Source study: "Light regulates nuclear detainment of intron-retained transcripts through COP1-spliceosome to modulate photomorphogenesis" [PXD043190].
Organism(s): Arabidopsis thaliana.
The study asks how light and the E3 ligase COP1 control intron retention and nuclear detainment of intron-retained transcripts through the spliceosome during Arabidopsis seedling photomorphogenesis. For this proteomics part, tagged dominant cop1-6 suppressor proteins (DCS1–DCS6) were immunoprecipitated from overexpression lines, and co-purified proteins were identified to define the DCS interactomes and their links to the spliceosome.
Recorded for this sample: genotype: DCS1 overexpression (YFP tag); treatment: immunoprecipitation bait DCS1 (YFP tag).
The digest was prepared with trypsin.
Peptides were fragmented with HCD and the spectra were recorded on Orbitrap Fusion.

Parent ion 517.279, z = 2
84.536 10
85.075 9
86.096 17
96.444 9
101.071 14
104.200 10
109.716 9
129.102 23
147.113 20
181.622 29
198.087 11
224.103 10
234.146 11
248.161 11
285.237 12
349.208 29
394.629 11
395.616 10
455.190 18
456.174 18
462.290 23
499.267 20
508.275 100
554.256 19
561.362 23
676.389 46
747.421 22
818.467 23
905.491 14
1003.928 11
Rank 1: QSAADVLTTK, almost certain, 99%
Molecular formula: C43H76N12O17
Explained intensity: 73%
Bonds covered: 9 of 9
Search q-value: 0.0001
Precursor neutral mass: 1032.543 Da
Residues whose order the peaks leave open: none
Peak labels:
| m/z | ion |
|---|---|
| 147.113 | y1 |
| 248.161 | y2 |
| 349.208 | y3 |
| 462.290 | y4 |
| 561.362 | y5 |
| 676.389 | y6 |
| 747.421 | y7 |
| 818.467 | y8 |
| 905.491 | y9 |
| 129.102 | y1-H2O |
| 198.087 | b2-H2O |
| 455.190 | b5-H2O |
| 456.174 | b5-NH3 |
| 554.256 | b6-H2O |
| 101.071 | a1 |
| 508.275 | parent-H2O(2+) |
| 86.096 | Imm-L/I |